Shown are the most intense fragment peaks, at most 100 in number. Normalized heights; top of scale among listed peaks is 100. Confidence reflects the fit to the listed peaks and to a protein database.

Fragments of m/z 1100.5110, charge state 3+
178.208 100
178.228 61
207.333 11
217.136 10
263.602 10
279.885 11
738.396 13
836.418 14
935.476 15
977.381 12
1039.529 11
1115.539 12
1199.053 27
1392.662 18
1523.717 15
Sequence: LMSANASDLPLNIEC[+57.0215]FMNDLDVSSK[+114.0429]MNR, 60%; or something else, 40%
Matched peaks: 217.14 = a2, 836.42 = y6, 935.48 = y7, 1199.05 = y19 2+, 1392.66 = y11, 1523.72 = y12

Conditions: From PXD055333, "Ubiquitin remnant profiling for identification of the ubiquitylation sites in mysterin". Sample organism: Homo sapiens. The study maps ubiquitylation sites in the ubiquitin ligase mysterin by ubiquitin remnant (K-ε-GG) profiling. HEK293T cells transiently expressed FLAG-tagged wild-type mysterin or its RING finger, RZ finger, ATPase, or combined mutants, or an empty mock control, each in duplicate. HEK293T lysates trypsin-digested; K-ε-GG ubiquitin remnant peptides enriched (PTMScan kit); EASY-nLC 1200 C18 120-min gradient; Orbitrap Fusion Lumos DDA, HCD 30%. Experimental condition: strain: HEK293T; material: cells; genotype: mysterin RZ finger mutant (H4509A) overexpression; extract: K-ε-GG ubiquitin remnant peptide enrichment. Proteolytic enzyme: trypsin. Mass spectrometer: Orbitrap Fusion Lumos. Fragmentation method: HCD.